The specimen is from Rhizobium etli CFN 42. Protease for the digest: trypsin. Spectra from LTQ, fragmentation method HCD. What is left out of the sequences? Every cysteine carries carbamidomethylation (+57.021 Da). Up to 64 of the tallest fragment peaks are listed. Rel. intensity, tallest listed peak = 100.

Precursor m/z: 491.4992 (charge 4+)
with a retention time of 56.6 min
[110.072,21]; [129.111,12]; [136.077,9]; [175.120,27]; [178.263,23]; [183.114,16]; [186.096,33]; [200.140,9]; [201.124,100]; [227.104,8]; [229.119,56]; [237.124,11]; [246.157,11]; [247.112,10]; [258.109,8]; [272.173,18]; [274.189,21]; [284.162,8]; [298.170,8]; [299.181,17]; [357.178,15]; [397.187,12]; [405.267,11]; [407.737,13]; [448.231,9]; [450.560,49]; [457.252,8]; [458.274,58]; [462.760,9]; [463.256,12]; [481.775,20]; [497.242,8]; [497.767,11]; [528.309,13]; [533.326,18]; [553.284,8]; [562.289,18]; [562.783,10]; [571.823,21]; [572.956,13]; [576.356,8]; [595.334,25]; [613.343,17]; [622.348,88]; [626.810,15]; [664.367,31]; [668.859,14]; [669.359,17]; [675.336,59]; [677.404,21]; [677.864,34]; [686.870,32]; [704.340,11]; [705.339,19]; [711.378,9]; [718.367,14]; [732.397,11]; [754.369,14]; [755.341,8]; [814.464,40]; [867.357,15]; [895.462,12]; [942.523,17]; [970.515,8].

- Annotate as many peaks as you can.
  110.072 immonium H, 136.077 immonium Y, 175.120 y(1), 201.124 a(2), 227.104 int(PE), 229.119 b(2), 258.109 int(EQ), 284.162 int(PVS), 298.170 y(5)(2+), 357.178 b(3), 448.231 y(7)(2+), 450.560 y(11)(3+), 458.274 y(4), 497.767 y(8)(2+), 553.284 y(9)-H2O(2+), 562.289 y(9)(2+), 595.334 y(5), 626.810 y(10)(2+), 675.336 y(11)(2+), 732.397 y(6), 754.369 y(13)(2+), 755.341 int(PEEVYH), 895.462 y(7)

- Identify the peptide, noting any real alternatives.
  VEQVGTPEEVYHHPVSR - 99%